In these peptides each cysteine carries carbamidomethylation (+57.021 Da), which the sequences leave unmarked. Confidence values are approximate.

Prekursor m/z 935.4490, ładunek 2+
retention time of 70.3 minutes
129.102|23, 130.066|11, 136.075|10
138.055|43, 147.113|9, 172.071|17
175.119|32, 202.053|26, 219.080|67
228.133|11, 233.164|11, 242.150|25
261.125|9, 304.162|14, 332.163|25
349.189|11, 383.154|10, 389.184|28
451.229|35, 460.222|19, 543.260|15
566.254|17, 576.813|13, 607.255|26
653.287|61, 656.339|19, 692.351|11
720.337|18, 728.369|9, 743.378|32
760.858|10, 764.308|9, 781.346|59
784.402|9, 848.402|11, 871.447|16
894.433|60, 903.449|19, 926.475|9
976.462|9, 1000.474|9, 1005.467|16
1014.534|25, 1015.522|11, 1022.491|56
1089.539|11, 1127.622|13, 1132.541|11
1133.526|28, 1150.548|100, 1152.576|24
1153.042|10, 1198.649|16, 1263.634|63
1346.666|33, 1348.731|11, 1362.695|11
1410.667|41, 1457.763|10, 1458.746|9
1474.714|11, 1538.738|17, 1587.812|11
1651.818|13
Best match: AM(ox)LQM(ox)IQQLQSDFER
Match probability: 0.99
Could also be: -
Mods: oxidation on M2 and oxidation on M5
Formula: C78H128N22O27S2
Monoisotopic mass: 1868.8761 Da
Precursor mass error: +3.9 ppm
Bonds covered: 13 of 14
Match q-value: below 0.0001
Neutral mass: 1868.883 Da
Fragment assignments: y9 = 1150.548, b2 = 219.080, y10 = 1263.634, y5 = 653.287, y7 = 894.433, y6 = 781.346, y8 = 1022.491, y11 = 1410.667, y3 = 451.229, y11-CH4SO = 1346.666, y1 = 175.119, y9-NH3 = 1133.526, internal M(ox)LQ = 389.184, b5 = 607.255, internal LQ = 242.150, b3 = 332.163, b4 = 460.222, b6-CH4SO = 656.339, parent-CH4SO++ = 903.449, b6 = 720.337, y12 = 1538.738, y4 = 566.254, y8-NH3 = 1005.467, b5-CH4SO = 543.260, y2 = 304.162, y13 = 1651.818, b9 = 1089.539, b7 = 848.402, y9-H2O = 1132.541, y13-CH4SO = 1587.812, a6 = 692.351, y12-H2O++ = 760.858, b7-CH4SO = 784.402, b8 = 976.462, internal M(ox)L = 261.125

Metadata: Sample source (organism): Nasonia vitripennis. Cleavage enzyme: trypsin. Spectrometer: Q Exactive HF.